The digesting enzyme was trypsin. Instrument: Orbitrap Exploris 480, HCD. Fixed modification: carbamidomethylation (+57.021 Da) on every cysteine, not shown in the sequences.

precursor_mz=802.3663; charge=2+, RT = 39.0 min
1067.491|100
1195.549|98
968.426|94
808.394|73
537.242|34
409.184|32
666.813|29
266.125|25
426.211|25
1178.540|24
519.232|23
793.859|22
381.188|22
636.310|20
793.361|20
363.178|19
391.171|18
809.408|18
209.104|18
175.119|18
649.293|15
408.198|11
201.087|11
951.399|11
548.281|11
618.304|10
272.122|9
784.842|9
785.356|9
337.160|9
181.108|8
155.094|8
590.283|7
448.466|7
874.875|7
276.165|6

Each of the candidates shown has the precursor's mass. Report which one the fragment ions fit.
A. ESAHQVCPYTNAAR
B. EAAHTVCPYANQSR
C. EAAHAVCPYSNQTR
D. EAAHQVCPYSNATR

The answer is D.

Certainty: 0.99
Explained peaks: 175.119 = y1, 181.108 = internal AH-CO, 201.087 = b2, 209.104 = internal AH, 266.125 = internal HQ, 272.122 = b3, 276.165 = y2, 337.160 = internal AHQ, 381.188 = a4, 391.171 = b4-H2O, 408.198 = internal AAHQ, 409.184 = b4, 519.232 = b5-H2O, 537.242 = b5, 548.281 = y5, 618.304 = b6-H2O, 636.310 = b6, 666.813 = y11++, 793.361 = prec-H2O++, 793.859 = prec-NH3++, 808.394 = y7, 951.399 = y8-NH3, 968.426 = y8, 1067.491 = y9, 1178.540 = y10-NH3, 1195.549 = y10